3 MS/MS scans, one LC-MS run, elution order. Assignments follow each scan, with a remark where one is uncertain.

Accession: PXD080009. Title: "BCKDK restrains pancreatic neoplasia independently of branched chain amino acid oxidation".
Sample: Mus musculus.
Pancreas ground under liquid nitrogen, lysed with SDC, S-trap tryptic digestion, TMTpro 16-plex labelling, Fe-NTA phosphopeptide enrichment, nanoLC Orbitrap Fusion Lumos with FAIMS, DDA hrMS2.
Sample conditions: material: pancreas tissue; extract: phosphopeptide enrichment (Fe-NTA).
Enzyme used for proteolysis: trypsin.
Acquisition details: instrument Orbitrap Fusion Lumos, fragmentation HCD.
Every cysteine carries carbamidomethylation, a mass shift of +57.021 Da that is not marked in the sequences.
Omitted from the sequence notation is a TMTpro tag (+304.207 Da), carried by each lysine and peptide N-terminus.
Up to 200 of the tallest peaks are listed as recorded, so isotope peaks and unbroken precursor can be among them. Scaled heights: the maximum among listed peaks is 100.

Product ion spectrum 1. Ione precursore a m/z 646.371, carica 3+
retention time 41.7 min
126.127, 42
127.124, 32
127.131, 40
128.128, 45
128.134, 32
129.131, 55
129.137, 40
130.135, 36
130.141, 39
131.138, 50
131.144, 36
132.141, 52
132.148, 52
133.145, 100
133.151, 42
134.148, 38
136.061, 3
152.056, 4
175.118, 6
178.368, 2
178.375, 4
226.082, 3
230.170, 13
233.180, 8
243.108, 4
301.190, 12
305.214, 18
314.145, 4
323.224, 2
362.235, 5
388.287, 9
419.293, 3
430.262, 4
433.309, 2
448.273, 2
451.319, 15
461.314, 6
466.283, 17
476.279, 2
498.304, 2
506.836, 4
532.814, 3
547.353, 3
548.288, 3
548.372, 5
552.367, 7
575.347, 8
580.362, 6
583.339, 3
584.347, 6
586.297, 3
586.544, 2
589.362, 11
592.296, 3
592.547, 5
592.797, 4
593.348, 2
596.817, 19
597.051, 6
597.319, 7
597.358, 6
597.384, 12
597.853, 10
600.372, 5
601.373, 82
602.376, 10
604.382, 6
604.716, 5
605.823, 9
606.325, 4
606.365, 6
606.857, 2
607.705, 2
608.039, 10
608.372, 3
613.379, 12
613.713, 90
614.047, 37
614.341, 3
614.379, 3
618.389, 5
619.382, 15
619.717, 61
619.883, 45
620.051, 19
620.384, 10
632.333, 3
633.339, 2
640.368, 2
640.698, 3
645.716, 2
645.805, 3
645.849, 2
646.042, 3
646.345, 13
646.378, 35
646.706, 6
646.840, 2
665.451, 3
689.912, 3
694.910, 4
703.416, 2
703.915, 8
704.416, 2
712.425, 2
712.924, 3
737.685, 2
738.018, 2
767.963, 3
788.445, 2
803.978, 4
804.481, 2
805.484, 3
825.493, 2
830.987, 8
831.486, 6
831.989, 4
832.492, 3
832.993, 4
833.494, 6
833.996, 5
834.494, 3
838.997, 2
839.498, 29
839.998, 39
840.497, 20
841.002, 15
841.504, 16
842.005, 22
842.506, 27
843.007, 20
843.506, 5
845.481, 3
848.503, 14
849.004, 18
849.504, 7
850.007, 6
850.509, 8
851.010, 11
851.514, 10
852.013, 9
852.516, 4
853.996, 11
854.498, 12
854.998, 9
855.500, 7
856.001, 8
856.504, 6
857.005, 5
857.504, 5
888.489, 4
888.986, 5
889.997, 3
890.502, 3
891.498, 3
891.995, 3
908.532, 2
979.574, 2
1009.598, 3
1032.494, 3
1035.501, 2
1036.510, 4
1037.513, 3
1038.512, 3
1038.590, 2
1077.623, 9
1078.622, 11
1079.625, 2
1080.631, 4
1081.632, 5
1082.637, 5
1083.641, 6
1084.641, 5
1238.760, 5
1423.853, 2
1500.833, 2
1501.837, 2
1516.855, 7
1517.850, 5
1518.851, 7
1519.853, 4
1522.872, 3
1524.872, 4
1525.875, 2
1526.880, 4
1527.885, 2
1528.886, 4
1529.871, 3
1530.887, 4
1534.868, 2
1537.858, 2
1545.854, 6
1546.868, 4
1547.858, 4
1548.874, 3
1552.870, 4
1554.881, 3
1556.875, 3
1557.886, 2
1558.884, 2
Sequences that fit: {"RGT[Phospho]PEKEK": "98%"}
PTMs: phosphorylation on T3
Intensity explained: 50%
Bonds covered: 5 of 7
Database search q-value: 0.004
Species: Mus musculus
Order not fixed by the main ion series: G2-T3, P4-E5
Labelled peaks: 133.145 (reporter), 613.713 (p-H3PO4+++), 601.373 (b3-H3PO4), 129.131 (reporter), 132.148 (reporter), 132.141 (reporter), 131.138 (reporter), 619.883 (y5++), 128.128 (reporter), 126.127 (reporter), 133.151 (reporter), 127.131 (reporter), 129.137 (reporter), 130.141 (reporter), 134.148 (reporter), 614.047 (p-H3PO4+++ isotope), 130.135 (reporter), 131.144 (reporter), 127.124 (reporter), 128.134 (reporter), 305.214 (tag ion), 451.319 (y1), 301.190 (b3-H3PO4++), 602.376 (b3-H3PO4 isotope), 620.384 (y5++ isotope), 580.362 (y2), 461.314 (b1), 1238.760 (y5), 694.910 (b7-H3PO4++), 506.836 (y3++), 689.912 (y7-H3PO4++), 614.379 (p-H3PO4+++ 2nd isotope), 640.698 (p-H2O+++ isotope), 640.368 (p-H2O+++), 433.309 (y1-H2O), 788.445 (int PEKE)

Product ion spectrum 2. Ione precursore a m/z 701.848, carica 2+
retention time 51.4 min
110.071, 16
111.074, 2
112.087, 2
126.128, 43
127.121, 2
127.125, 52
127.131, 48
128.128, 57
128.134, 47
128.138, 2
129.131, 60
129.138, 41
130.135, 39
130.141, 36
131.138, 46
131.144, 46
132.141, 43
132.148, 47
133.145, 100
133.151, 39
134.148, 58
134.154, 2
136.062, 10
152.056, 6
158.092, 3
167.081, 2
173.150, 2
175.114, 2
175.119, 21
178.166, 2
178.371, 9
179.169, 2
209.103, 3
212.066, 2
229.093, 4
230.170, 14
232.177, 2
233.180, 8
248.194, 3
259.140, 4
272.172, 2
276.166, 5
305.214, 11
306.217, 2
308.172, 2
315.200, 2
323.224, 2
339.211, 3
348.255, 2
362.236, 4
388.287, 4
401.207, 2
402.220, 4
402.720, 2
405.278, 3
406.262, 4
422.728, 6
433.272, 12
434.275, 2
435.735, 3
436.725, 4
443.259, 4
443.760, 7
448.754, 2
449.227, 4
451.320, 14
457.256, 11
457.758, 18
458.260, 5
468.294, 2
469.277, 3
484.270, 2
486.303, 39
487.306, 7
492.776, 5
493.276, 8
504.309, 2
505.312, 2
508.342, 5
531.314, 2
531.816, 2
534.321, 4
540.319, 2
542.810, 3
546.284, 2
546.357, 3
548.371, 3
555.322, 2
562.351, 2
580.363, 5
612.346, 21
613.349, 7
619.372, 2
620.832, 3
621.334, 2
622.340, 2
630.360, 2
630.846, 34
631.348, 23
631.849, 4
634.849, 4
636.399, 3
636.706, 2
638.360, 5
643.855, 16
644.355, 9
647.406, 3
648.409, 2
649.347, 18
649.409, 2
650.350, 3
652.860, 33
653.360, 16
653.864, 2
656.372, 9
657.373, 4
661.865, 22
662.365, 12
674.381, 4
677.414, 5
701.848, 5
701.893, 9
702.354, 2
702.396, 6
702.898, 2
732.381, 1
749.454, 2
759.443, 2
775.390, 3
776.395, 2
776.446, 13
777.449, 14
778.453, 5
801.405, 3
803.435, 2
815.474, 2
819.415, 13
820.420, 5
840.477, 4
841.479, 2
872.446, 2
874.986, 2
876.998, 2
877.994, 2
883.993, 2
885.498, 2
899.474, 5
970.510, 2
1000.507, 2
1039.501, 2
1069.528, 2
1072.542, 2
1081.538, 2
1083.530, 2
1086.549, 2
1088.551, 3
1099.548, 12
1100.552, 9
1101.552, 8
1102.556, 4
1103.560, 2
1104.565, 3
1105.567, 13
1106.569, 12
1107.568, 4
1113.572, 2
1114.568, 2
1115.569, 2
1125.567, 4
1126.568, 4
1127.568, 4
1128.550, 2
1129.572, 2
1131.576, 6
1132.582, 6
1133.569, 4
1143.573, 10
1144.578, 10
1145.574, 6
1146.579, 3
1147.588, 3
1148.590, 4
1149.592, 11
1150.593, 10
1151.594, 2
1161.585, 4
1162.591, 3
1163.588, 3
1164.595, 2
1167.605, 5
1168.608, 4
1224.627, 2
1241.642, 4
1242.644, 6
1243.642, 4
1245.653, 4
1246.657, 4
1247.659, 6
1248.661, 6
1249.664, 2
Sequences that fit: {"GATDTS[Phospho]PLTR": "98%"}
PTMs: phosphorylation on S6
Intensity explained: 58%
Bonds covered: 7 of 9
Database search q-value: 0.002
Species: Mus musculus
Order not fixed by the main ion series: T5-S6, P7-L8
Labelled peaks: 133.145 (reporter), 129.131 (reporter), 134.148 (reporter), 128.128 (reporter), 127.125 (reporter), 127.131 (reporter), 132.148 (reporter), 128.134 (reporter), 131.144 (reporter), 131.138 (reporter), 126.128 (reporter), 132.141 (reporter), 129.138 (reporter), 133.151 (reporter), 486.303 (y4), 130.135 (reporter), 130.141 (reporter), 652.860 (p-H3PO4++), 175.119 (y1), 649.347 (b4), 653.360 (p-H3PO4++ isotope), 819.415 (b6-H3PO4), 433.272 (b2), 305.214 (tag ion), 656.372 (y6-H3PO4), 487.306 (y4 isotope), 276.166 (y2), 701.848 (p++), 820.420 (b6-H3PO4 isotope), 362.236 (b1), 657.373 (y6-H3PO4 isotope), 534.321 (b3), 259.140 (y2-NH3), 436.725 (y8-H3PO4++), 469.277 (y4-NH3), 405.278 (a2), 650.350 (b4 isotope), 158.092 (y1-NH3), 434.275 (b2 isotope), 112.087 (R-NH3 immonium), 468.294 (y4-H2O), 653.864 (p-H3PO4++ 2nd isotope), 555.322 (y5-H3PO4), 702.354 (p++ isotope), 128.138 (reporter), 872.446 (y8-H3PO4), 127.121 (reporter), 134.154 (reporter), 306.217 (tag ion isotope), 732.381 (b5-H2O)

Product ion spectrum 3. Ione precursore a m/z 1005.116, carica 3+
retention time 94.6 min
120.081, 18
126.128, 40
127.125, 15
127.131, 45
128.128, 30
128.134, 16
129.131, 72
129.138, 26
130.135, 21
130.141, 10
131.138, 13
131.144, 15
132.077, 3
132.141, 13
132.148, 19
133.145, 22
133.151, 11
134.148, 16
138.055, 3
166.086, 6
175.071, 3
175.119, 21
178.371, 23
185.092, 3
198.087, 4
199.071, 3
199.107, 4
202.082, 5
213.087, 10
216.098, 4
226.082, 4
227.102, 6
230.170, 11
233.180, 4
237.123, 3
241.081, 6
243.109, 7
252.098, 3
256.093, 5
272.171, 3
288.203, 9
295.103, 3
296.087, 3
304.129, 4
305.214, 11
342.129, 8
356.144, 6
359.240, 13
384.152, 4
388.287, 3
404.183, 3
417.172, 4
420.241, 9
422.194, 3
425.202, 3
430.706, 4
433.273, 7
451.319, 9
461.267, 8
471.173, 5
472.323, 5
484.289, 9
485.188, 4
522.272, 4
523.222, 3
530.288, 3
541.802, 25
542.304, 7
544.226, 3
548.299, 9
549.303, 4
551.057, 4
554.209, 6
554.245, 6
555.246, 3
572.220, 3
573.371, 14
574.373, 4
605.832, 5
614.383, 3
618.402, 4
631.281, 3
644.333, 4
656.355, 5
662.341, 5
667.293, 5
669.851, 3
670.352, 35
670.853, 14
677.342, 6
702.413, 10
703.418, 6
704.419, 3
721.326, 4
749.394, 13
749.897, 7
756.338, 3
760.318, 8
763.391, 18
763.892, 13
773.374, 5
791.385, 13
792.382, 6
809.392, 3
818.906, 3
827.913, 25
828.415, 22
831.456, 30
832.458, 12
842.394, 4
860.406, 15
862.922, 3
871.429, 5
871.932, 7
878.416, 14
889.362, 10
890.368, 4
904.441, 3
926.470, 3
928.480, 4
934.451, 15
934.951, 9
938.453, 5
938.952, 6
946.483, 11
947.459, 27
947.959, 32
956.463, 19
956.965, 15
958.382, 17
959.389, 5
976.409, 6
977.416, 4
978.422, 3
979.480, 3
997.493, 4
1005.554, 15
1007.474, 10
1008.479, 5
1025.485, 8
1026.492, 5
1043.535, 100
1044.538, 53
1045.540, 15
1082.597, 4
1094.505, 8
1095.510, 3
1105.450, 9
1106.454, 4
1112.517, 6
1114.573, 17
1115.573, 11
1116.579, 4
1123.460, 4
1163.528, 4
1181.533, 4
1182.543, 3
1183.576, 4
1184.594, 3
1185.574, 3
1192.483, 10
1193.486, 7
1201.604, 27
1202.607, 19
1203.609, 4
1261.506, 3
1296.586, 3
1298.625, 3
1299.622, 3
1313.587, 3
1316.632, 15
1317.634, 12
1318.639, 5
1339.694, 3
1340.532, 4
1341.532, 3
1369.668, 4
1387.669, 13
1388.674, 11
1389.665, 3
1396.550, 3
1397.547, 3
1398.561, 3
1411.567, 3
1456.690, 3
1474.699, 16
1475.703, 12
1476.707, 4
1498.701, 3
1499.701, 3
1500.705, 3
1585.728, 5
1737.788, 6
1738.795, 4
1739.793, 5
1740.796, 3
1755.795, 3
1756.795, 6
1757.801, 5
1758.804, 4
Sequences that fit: {"SS[Phospho]SNESFSSNQSADSAPDEETLALR": "60%", "SSS[Phospho]NESFSSNQSADSAPDEETLALR": "25%", "S[Phospho]SSNESFSSNQSADSAPDEETLALR": "15%"}
Positional isomers that this scan does not fully resolve.
Labelled peaks (first sequence): 1043.535 (y9), 129.131 (reporter), 1044.538 (y9 isotope), 127.131 (reporter), 126.128 (reporter), 128.128 (reporter), 831.456 (y7), 1201.604 (y11), 129.138 (reporter), 133.145 (reporter), 130.135 (reporter), 175.119 (y1), 132.148 (reporter), 1202.607 (y11 isotope), 120.081 (F immonium), 1114.573 (y10), 958.382 (b6-H2O), 134.148 (reporter), 1474.699 (y14), 128.134 (reporter), 131.144 (reporter), 127.125 (reporter), 1316.632 (y12), 1045.540 (y9 2nd isotope), 878.416 (b6-H3PO4), 573.371 (y5), 132.141 (reporter), 791.385 (b5-H3PO4), 131.138 (reporter), 359.240 (y3), 1387.669 (y13), 1475.703 (y14 isotope), 1317.634 (y12 isotope), 832.458 (y7 isotope), 133.151 (reporter), 305.214 (tag ion), 946.483 (y8), 1115.573 (y10 isotope), 1388.674 (y13 isotope), 213.087 (int PD), 1192.483 (b8-H2O), 889.362 (b5), 130.141 (reporter), 702.413 (y6), 1105.450 (b7-H2O), 288.203 (y2), 548.299 (b3-H3PO4), 1025.485 (b7-H3PO4), 342.129 (int PDE), 461.267 (b2-H3PO4), 760.318 (b4), 1193.486 (b8-H2O isotope), 243.109 (int NQ), 1112.517 (b8-H3PO4), 703.418 (y6 isotope), 792.382 (b5-H3PO4 isotope), 472.323 (y4), 471.173 (int PDEE), 1026.492 (b7-H3PO4 isotope), 202.082 (int SN), 1318.639 (y12 2nd isotope), 959.389 (b6-H2O isotope), 662.341 (b4-H3PO4), 1585.728 (y15-NH3), 1203.609 (y11 2nd isotope), 522.272 (y9++), 1106.454 (b7-H2O isotope), 1476.707 (y14 2nd isotope), 928.480 (y8-H2O), 574.373 (y5 isotope), 198.087 (int QS-H2O), 890.368 (b5 isotope), 1123.460 (b7), 1369.668 (y13-H2O), 1116.579 (y10 2nd isotope), 216.098 (int QS), 417.172 (int SSNQ), 549.303 (b3-H3PO4 isotope), 1299.622 (y12-H2O isotope), 185.092 (int PD-CO), 572.220 (int PDEET), 1298.625 (y12-H2O), 1456.690 (y14-H2O), 1411.567 (b10), 1313.587 (b10-H3PO4), 175.071 (int SS), 704.419 (y6 2nd isotope)